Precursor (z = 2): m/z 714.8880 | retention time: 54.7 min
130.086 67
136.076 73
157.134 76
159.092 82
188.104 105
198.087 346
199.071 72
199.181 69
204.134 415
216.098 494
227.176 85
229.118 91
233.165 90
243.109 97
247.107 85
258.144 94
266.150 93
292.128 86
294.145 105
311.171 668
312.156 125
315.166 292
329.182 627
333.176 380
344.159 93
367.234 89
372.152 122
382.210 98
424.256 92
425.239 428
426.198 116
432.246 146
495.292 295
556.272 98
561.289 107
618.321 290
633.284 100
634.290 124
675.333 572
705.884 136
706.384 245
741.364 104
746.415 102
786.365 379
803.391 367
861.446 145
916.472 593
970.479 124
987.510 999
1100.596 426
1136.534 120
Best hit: QSILAIQNEVEK[Carbamidomethyl]
Match probability: 35%
Alternative assignments: QSILAIQNEVE[Carbamidomethyl]K - 35%
The fragments leave the site open.
Interpreted peaks (top candidate):
mz,ion
987.510,y8
311.171,b3-H2O
329.182,b3
916.472,y7
675.333,y5
216.098,b2
425.239,b4-NH3
1100.596,y9
204.134,y1
333.176,y2
786.365,y6-NH3
803.391,y6
198.087,b2-H2O
495.292,b5-H2O
315.166,y2-H2O
432.246,y3
705.884,parent-H2O++
312.156,b3-NH3
970.479,y8-NH3
372.152,internal-QNE
561.289,y4
188.104,a2
243.109,internal-QN
424.256,b4-H2O
229.118,internal-EV
227.176,internal-IL
199.071,b2-NH3
199.181,internal-IL-CO

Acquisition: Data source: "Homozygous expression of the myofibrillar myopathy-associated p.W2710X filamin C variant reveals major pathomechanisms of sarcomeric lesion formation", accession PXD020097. The biological source of the sample is Mus musculus. Laser microdissection of type I and II soleus fiber sarcoplasm; formic acid lysis, reduction/alkylation, tryptic digestion; ~200 ng peptides on UltiMate 3000 nano LC coupled to Q Exactive, label-free DDA; Mascot search, spectral counting. Recorded for this sample: material: soleus muscle fiber sarcoplasm, laser-microdissected; extract: tryptic digest. Digestion was done with trypsin. For these measurements the instrument was Q Exactive.